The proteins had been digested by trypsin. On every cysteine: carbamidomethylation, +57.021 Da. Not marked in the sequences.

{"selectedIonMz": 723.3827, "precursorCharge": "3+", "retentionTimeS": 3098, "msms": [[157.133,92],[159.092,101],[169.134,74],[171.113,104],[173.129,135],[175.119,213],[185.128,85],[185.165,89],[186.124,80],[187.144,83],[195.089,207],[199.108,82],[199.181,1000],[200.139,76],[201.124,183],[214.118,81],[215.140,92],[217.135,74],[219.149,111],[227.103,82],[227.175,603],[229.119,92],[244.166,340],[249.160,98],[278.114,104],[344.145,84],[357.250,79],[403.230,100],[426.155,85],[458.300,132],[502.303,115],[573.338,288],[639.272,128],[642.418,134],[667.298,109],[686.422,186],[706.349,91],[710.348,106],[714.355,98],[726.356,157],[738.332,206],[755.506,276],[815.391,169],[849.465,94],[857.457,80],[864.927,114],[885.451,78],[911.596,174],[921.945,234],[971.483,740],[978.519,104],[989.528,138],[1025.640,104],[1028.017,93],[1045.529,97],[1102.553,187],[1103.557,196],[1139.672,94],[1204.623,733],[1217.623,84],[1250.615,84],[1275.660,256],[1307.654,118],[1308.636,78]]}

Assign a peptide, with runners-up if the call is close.
IIVNVCGHAPEEYLAVVER, very likely, 90%

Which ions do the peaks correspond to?
175.119 [y1 +R] | 403.230 [y3 +VE] | 502.303 [y4 +V] | 573.338 [y5 +A] | 686.422 [y6 +L] | 978.519 [y8 +EY] | 1204.623 [y10 +PE] | 1275.660 [y11 +A] | 815.391 [y14++ +CGH] | 864.927 [y15++ +V] | 921.945 [y16++ +N] | 971.483 [y17++ +V] | 1028.017 [y18++ +I] | 227.175 [b2 +II] | 199.181 [a2] | 157.133 [int LA-CO] | 171.113 [int AV] | 185.128 [int LA] | 186.124 [int VN-CO] | 195.089 [int GH] | 199.108 [int PE-CO] | 201.124 [int VE-CO] | 214.118 [int VN] | 227.103 [int PE] | 229.119 [int VE] | 426.155 [int CGHA]